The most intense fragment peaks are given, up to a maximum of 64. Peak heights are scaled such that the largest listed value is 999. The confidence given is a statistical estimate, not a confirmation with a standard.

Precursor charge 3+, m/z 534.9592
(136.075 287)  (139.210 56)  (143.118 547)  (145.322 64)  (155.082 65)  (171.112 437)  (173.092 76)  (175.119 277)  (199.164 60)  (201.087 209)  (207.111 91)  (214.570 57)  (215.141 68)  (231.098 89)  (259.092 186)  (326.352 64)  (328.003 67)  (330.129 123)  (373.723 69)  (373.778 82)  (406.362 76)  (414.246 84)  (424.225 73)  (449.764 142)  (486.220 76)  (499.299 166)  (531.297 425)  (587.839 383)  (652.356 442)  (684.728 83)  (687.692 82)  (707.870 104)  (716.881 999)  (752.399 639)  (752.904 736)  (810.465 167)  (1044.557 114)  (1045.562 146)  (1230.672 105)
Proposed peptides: {"VAEEIYAATRPNLR": 0.99}
Chemical formula: C70H115N21O22
Monoisotopic mass: 1601.8526 Da
Explained intensity: 85%
Bond coverage: 9 of 13
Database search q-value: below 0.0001
Protein's organism: Diaphorina citri
Ions assigned:
136.08: imm Y
143.12: a(2)
155.08: internal AT-H2O
171.11: b(2)
173.09: internal AT
175.12: y(1)
201.09: internal AE
231.10: internal EE-CO
259.09: internal EE
330.13: internal AEE
414.25: y(7) 2+
449.76: y(8) 2+
499.30: y(4)
531.30: y(9) 2+
587.84: y(10) 2+
652.36: y(11) 2+
707.87: y(12)-H2O 2+
716.88: y(12) 2+
752.40: y(13) 2+
752.90: y(13) 2+ M+1
810.47: y(7)-NH3
1044.56: y(9)-NH3
1045.56: y(9)-NH3 M+1

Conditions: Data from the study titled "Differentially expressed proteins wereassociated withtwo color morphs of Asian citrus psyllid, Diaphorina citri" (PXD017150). The sample derives from Diaphorina citri. The enzyme used for digestion was trypsin. Acquired on Q Exactive.